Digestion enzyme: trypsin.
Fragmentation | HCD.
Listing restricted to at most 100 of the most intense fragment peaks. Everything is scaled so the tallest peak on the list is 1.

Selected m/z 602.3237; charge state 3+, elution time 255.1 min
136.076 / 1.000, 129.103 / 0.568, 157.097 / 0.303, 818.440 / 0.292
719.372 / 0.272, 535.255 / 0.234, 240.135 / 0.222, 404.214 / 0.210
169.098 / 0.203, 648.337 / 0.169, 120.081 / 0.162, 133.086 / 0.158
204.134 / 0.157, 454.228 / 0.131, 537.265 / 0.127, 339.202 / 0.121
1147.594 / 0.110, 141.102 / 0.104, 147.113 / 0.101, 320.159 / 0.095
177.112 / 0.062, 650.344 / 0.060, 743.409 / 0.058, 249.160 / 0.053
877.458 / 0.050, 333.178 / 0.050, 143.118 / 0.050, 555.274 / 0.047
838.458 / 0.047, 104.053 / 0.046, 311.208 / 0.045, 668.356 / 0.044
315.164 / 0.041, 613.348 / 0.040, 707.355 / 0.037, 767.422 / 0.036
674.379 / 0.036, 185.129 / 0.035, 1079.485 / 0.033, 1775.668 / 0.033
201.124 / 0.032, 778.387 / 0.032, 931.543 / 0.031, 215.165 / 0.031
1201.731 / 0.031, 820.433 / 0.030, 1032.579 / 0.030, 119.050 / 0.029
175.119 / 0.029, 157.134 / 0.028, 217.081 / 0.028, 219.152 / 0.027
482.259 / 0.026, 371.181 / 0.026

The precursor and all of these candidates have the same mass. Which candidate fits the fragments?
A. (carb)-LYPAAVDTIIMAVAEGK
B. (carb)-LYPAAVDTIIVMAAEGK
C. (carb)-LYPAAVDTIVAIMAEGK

Candidate C, (carb)-LYPAAVDTIVAIMAEGK.

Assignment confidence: 0.99
Assignments: 104.053 -> imm(M), 129.103 -> a1, 136.076 -> imm(Y), 141.102 -> internal PA-28, 147.113 -> y1, 157.097 -> b1, 157.134 -> internal AI-28, 169.098 -> internal PA, 185.129 -> internal AI, 204.134 -> y2, 217.081 -> internal DT, 240.135 -> internal PAA, 315.164 -> y3-18, 320.159 -> b2, 333.178 -> y3, 339.202 -> internal PAAV, 404.214 -> y4, 454.228 -> internal PAAVD, 535.255 -> y5, 555.274 -> internal PAAVDT, 648.337 -> y6, 650.344 -> y13-18^2, 719.372 -> y7, 743.409 -> y15^2, 818.440 -> y8, 931.543 -> y9, 1032.579 -> y10, 1147.594 -> y11